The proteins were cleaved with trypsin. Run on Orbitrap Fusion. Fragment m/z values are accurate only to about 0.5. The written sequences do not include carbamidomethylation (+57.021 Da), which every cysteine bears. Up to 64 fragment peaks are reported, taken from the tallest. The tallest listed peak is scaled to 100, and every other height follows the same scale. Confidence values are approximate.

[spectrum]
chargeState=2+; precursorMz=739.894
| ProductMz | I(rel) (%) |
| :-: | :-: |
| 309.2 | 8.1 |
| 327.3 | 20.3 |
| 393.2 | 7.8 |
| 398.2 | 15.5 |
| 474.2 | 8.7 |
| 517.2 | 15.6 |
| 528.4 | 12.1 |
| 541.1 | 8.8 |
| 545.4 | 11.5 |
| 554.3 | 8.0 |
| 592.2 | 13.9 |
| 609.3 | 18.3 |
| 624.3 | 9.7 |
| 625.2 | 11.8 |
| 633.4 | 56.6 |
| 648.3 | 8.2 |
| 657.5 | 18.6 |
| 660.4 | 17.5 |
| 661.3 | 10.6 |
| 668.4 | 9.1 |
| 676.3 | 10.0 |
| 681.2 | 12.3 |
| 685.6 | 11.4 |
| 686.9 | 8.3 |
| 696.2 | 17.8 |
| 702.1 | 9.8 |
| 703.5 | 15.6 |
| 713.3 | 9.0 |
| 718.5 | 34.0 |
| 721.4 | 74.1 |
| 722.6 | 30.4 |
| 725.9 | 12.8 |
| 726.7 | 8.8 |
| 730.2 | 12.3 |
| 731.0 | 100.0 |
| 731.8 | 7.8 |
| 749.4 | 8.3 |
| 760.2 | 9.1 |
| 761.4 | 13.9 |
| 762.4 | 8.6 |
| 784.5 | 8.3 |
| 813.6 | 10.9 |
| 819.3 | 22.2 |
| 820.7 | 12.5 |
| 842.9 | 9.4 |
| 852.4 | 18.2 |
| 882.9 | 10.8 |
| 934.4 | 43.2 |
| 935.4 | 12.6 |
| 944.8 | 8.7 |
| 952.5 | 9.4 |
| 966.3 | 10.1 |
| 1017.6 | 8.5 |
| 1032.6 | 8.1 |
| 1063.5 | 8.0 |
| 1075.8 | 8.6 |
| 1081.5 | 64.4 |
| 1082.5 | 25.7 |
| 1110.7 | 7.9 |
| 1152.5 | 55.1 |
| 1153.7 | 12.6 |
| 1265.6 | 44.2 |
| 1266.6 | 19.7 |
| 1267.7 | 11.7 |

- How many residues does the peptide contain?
  12 residues.

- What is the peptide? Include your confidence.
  {"NVLAFDTPFWLR": "secure, 99%"}

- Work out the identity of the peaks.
  - precursor-H2O²⁺, 731.0
- y8, 1081.5
- y10²⁺, 633.4
- y9, 1152.5
- y10, 1265.6
- y7, 934.4
- y5, 718.5
- y8 13C, 1082.5
- y6, 819.3
- b3, 327.3
- y10 13C, 1266.6
- b6, 660.4
- a5, 517.2
- b4, 398.2
- b7, 761.4
- y9 13C, 1153.7
- y7 13C, 935.4
- b5, 545.4
- y3, 474.2
- b7 13C, 762.4
- b3-H2O, 309.2
- y8-H2O, 1063.5